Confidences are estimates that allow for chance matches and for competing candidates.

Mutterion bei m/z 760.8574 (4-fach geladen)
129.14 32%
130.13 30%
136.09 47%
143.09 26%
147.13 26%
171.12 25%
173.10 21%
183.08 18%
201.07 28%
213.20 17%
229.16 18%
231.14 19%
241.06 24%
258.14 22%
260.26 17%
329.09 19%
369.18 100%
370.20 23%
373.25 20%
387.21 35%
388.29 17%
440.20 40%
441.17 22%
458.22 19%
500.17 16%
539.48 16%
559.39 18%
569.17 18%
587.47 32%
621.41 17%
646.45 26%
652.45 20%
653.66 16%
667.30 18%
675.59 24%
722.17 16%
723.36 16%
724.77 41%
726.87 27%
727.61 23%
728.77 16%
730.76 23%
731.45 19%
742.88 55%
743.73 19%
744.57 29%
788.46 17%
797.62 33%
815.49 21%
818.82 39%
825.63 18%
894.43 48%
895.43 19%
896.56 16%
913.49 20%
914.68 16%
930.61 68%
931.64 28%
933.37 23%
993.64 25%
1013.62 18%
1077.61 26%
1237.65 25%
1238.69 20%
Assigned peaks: {"129.14": "y1-H2O+", "136.09": "Imm-Y", "147.13": "y1+", "231.14": "a2+", "241.06": "b2-H2O+", "260.26": "y2+", "369.18": "b3-H2O+", "373.25": "y3+", "387.21": "b3+", "440.20": "b4-H2O+", "458.22": "b4+", "539.48": "y10++", "559.39": "y5+", "587.47": "b5+", "646.45": "y6+", "667.30": "b6-NH3+", "818.82": "y23+++", "913.49": "y17++ or y9-NH3+", "930.61": "y9+", "931.64": "y9+ M+1", "1077.61": "y10+"}
First choice: EEQAEPDGTEEADKSAYLM(ox)GLNSADLLK
Posterior probability: 90%
Theoretical neutral mass: 3039.3867 Da | Matched intensity: 41% | Source protein: Myosin-7 (MYH7, P12883) | Position in protein: 370-397 | Observed mass: 3039.400 Da

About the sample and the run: Organism of origin: Homo sapiens. Conditions of this sample: material: endomyocardial biopsy, amyloid-rich microdissected area; clinical group: cardiac amyloidosis; extract: S-Trap tryptic digest. The digesting enzyme was trypsin. Spectra were acquired by HCD fragmentation; the instrument was Orbitrap Fusion. Fragment tolerance: 0.5 m/z.